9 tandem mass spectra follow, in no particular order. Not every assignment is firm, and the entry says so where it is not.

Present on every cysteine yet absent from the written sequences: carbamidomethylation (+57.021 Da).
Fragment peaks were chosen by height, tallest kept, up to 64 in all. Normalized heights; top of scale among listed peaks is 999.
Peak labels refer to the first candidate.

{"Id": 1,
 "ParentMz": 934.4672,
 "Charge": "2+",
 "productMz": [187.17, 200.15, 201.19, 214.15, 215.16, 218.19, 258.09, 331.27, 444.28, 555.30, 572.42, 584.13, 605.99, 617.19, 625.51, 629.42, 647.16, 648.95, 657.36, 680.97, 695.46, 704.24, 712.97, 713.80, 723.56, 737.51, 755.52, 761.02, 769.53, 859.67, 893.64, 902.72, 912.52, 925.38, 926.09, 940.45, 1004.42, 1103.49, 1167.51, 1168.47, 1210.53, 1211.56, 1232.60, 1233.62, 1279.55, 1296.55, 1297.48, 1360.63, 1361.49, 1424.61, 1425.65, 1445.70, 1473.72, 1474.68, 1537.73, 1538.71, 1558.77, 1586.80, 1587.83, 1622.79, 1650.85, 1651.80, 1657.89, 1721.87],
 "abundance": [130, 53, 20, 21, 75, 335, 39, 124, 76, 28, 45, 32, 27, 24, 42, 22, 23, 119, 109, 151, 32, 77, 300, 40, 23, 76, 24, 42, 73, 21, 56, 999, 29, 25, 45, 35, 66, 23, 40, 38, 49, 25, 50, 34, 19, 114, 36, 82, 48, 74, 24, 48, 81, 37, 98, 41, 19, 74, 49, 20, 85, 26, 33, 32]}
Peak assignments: -
Likeliest peptide: unassigned
Observed mass: 1866.920 Da

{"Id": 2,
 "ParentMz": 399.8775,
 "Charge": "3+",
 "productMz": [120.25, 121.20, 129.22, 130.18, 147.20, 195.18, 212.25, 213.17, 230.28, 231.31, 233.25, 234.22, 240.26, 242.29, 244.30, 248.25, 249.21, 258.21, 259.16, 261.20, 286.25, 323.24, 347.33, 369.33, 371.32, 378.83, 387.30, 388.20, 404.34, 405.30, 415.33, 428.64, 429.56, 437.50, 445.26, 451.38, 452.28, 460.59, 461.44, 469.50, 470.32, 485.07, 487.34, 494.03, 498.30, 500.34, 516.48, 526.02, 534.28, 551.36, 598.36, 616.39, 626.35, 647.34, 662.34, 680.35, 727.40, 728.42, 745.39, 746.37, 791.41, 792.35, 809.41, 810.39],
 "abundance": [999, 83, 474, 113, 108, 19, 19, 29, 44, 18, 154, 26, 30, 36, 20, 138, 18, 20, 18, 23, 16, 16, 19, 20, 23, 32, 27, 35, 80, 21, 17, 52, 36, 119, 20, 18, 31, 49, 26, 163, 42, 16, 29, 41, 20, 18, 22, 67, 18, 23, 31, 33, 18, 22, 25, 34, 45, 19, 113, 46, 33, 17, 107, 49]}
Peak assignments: 147.20 is y1, 404.34 is b3, 388.20 is b6^2, 469.50 is b7^2, 120.25 is b2-H2O^2, 129.22 is b2^2 or y1-H2O
Likeliest peptide: KQM[Oxidation]ELEYLK (90%)
Precursor mass error: -0.4 ppm; Intensity explained: 45%; Observed mass: 1196.611 Da

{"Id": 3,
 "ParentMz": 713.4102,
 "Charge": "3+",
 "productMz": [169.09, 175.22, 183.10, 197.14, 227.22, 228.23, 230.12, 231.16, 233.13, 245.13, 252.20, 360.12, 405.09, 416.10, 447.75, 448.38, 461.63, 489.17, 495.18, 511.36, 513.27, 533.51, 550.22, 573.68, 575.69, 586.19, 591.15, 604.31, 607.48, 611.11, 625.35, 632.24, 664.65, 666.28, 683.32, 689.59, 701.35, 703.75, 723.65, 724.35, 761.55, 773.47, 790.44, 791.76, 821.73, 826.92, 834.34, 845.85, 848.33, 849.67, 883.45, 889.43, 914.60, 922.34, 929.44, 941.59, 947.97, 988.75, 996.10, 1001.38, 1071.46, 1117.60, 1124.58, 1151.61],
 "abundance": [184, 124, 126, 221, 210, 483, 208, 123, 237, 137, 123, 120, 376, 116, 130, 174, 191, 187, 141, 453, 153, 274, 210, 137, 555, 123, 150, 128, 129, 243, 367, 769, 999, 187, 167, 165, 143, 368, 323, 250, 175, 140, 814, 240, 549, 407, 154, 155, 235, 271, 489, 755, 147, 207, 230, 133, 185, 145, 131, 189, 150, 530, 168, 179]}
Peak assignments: 416.10 is y3, 689.59 is y5, 790.44 is y6, 889.43 is y7, 988.75 is y8, 1117.60 is y9, 701.35 is y12^2, 826.92 is y14^2, 883.45 is y15^2, 947.97 is y16^2, 632.24 is y16^3, 996.10 is y17^2, 245.13 is b2, 405.09 is b7^2, 922.34 is b8, 575.69 is b10^2, 625.35 is b11^2, 773.47 is y6-NH3, 511.36 is b9^2 or y4-H2O, 664.65 is y17^3 or b17^3
Likeliest peptide: FPKLHDAIVEVVTCLLRK (99%)
Precursor mass error: +0.3 ppm; Intensity explained: 47%; Protein's organism: Homo sapiens; Observed mass: 2137.209 Da

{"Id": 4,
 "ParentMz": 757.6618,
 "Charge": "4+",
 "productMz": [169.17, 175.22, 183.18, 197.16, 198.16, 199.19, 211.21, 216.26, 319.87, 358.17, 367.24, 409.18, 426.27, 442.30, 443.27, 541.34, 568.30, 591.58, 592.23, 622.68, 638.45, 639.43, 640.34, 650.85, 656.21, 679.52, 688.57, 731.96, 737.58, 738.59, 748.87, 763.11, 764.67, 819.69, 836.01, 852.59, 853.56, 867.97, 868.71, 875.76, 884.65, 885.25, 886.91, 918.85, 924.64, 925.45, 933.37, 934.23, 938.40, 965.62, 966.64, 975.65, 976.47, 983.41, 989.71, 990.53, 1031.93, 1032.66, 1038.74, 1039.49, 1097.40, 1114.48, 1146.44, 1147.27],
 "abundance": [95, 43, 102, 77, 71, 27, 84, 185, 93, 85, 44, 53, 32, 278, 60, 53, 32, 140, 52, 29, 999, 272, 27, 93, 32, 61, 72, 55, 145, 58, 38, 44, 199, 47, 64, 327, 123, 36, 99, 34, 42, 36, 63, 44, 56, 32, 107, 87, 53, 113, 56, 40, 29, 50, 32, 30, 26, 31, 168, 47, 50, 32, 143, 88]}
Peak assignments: 175.22 is y1, 442.30 is y4, 541.34 is y5, 638.45 is y6, 319.87 is y6^2, 737.58 is y7, 852.59 is y8, 965.62 is y9, 216.26 is b2, 426.27 is b4, 975.65 is b18^2, 650.85 is b18^3, 1146.44 is b21^2, 1097.40 is b21-H3PO4^2, 764.67 is b21^3 or b14^2, 443.27 is y4 iso1, 639.43 is y6 iso1, 738.59 is y7 iso1, 853.56 is y8 iso1
Likeliest peptide: SKPIPIM[Oxidation]PAS[Phospho]PQKGHAVNLLDVPVPVAR (99%)
Precursor mass error: +1.3 ppm; Intensity explained: 56%; Protein's organism: Homo sapiens; Observed mass: 3026.618 Da

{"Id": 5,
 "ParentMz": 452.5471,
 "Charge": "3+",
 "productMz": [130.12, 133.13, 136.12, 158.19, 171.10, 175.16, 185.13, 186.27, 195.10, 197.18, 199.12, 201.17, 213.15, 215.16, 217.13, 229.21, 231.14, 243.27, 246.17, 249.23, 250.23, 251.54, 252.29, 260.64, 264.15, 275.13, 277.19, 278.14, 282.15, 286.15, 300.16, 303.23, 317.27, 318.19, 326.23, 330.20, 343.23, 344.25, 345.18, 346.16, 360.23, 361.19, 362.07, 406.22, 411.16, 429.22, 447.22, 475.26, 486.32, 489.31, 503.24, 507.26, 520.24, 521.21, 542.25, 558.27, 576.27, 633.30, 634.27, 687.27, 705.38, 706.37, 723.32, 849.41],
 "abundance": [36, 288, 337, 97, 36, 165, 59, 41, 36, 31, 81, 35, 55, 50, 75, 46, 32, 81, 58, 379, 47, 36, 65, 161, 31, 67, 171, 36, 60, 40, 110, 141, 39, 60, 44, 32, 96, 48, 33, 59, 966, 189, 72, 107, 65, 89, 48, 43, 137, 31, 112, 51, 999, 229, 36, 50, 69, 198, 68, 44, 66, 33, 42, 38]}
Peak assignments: 175.16 is y1, 246.17 is y2, 303.23 is y3, 360.23 is y4, 520.24 is y5, 260.64 is y5^2, 633.30 is y6, 317.27 is y6^2, 849.41 is y8, 277.19 is b2, 406.22 is b3, 507.26 is b4, 723.32 is b6, 158.19 is y1-NH3, 286.15 is y3-NH3, 343.23 is y4-NH3, 503.24 is y5-NH3, 489.31 is b4-H2O, 576.27 is b5-H2O, 705.38 is b6-H2O, 249.23 is a2, 136.12 is Imm-Y, 361.19 is y4 iso1, 521.21 is y5 iso1, 634.27 is y6 iso1, 706.37 is b6-H2O iso1
Likeliest peptide: YIETSELCGGAR (99%)
Precursor mass error: +0.6 ppm; Intensity explained: 68%; Protein's organism: Homo sapiens; Observed mass: 1354.619 Da

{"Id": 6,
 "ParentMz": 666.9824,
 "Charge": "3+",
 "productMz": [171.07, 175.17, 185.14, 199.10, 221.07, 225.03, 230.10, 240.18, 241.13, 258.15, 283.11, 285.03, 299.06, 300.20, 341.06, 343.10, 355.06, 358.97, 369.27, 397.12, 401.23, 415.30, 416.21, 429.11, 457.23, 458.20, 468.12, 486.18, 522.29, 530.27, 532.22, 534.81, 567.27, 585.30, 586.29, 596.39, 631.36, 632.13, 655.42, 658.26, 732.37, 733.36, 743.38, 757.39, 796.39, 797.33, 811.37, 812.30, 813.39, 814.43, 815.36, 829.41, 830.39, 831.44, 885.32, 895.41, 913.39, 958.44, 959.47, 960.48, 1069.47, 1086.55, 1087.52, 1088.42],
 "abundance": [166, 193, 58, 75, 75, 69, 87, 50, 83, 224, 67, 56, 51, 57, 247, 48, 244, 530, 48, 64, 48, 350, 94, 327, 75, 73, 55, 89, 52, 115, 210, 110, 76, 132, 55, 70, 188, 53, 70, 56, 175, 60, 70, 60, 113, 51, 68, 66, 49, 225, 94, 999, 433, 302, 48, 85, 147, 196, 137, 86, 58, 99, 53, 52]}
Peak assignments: -
Likeliest peptide: no reliable match
Observed mass: 1997.925 Da

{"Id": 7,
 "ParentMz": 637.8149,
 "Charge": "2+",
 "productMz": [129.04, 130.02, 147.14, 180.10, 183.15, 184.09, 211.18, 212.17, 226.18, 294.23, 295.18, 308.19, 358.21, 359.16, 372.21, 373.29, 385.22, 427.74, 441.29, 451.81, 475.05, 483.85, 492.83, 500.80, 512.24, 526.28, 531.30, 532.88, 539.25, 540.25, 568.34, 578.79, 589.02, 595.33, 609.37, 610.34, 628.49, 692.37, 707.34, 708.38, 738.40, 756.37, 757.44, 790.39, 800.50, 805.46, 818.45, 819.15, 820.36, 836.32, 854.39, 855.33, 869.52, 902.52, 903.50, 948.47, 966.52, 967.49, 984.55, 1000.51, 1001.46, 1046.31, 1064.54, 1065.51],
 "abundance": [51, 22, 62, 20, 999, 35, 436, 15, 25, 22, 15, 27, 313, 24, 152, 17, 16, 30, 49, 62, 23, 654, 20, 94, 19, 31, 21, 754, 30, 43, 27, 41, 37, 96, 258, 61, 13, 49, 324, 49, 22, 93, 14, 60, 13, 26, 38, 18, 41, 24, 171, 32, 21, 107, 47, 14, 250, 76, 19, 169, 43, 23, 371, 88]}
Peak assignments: -
Likeliest peptide: no peptide assigned
Observed mass: 1273.615 Da

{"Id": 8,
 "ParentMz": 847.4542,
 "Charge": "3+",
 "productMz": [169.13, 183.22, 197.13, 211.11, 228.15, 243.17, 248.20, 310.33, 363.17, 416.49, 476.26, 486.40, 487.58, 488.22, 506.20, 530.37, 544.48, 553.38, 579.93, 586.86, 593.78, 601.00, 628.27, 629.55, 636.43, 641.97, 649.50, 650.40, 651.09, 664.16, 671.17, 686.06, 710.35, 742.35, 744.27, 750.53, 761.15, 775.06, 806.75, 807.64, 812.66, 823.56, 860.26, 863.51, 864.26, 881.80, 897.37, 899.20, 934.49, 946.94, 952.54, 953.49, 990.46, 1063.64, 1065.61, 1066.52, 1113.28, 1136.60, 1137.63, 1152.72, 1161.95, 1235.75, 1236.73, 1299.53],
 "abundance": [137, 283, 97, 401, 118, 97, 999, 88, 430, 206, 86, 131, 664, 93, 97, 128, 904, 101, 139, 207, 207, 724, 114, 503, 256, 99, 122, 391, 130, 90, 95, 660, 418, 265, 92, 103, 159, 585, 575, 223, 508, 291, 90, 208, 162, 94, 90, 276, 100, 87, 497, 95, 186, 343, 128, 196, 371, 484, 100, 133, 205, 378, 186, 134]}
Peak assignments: -
Likeliest peptide: unidentified
Observed mass: 2539.341 Da

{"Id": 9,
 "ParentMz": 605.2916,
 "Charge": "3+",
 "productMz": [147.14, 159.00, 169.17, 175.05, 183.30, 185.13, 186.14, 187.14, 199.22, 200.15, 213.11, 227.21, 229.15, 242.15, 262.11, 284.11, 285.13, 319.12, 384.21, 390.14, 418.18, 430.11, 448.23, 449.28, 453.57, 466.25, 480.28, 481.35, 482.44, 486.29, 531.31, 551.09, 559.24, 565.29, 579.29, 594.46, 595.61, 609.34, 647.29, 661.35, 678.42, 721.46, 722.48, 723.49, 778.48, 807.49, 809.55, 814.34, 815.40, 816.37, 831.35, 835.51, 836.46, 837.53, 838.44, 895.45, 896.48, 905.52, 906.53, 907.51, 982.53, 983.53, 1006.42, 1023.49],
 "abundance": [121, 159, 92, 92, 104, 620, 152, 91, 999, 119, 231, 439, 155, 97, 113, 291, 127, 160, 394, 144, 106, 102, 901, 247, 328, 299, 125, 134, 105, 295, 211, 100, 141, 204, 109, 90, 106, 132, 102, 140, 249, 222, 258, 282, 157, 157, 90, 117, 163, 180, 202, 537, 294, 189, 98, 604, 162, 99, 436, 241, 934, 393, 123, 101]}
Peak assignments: 147.14 is y1, 448.23 is y4, 895.45 is y9, 1023.49 is y10, 213.11 is b2, 384.21 is b4, 531.31 is b5, 678.42 is b6, 559.24 is y5-H2O, 1006.42 is y10-NH3, 661.35 is b6-NH3, 723.49 is b14-H2O^2, 185.13 is a2, 449.28 is y4 iso1, 896.48 is y9 iso1
Likeliest peptide: VINGFM[Oxidation]IQGGGFEPGM[Oxidation]K (99%)
Precursor mass error: -0.5 ppm; Intensity explained: 30%; Observed mass: 1812.853 Da

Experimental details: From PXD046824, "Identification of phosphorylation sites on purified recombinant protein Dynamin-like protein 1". Organism: Homo sapiens. The study asks whether the mitochondrial fission GTPase Drp1 is phosphorylated at S579 by ERK2 kinase. Purified recombinant wild-type Drp1 or an S600D phosphomimetic mutant was phosphorylated in vitro by ERK2 and analysed by mass spectrometry to identify phosphorylation sites. Spectra from Orbitrap Fusion. Low-resolution MS/MS; allow 0.5 m/z on fragment masses.